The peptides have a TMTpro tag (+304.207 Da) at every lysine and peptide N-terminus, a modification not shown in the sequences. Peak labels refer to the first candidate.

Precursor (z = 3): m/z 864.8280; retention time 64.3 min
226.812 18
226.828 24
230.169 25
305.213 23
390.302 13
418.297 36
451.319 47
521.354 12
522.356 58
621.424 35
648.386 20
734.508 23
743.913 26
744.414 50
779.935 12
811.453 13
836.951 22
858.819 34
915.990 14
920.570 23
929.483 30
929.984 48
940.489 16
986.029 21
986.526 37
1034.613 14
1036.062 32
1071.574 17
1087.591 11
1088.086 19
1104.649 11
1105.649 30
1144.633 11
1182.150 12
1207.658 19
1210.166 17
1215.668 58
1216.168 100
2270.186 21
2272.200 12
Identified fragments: 522.356 y2 | 744.414 b7++ | 929.984 b11++ | 451.319 y1 | 986.526 b12++ | 418.297 b1 | 621.424 y3 | 858.819 p-H2O+++ | 1036.062 b13++ | 1105.649 y8 | 734.508 y4 | 920.570 y6 | 305.213 cleaved tag | 836.951 b9++ | 648.386 b3 | 1088.086 y14++ | 1071.574 b14++ | 940.489 b5 | 1034.613 y7 | 390.302 a1 | 811.453 b4 | 779.935 b8++
Best hit: ITEYEKDANGELVAK
Probability correct: 99%
Elemental formula: C97[13C]21H193N21[15N]6O36
Calculated mass: 2591.4628 Da
Error: -0.2 ppm
Observed mass: 2591.462 Da
Residues whose order the peaks leave open: T2-E3, K6-D7, G10-E11

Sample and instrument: Enzymatic digestion was performed using trypsin. Spectra from Orbitrap Fusion Lumos.